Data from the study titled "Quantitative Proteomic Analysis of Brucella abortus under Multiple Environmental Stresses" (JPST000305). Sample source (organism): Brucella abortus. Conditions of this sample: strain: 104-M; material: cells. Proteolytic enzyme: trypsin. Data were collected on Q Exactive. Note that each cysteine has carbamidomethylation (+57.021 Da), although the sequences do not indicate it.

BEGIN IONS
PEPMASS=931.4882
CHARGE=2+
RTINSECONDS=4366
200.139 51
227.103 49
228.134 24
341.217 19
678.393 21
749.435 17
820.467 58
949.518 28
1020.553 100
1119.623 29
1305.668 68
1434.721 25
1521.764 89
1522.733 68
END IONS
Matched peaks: 678.39 -> y6 | 749.44 -> y7 | 820.47 -> y8 | 949.52 -> y9 | 1020.55 -> y10 | 1119.62 -> y11 | 1305.67 -> y13 | 1434.72 -> y14 | 1521.76 -> y15 | 228.13 -> b2 | 341.22 -> b3 | 200.14 -> a2
Candidate peptides:
1. NLLSEGEVAEAAGLLGYR (99%)
Modified residues: none
Calculated mass: 1860.9581 Da
Intensity explained: 82%
Cleavages seen: 10 of 17
Taxon: Brucella abortus
Residues the ladder does not order: N1-L2, G6-E7, G13-R18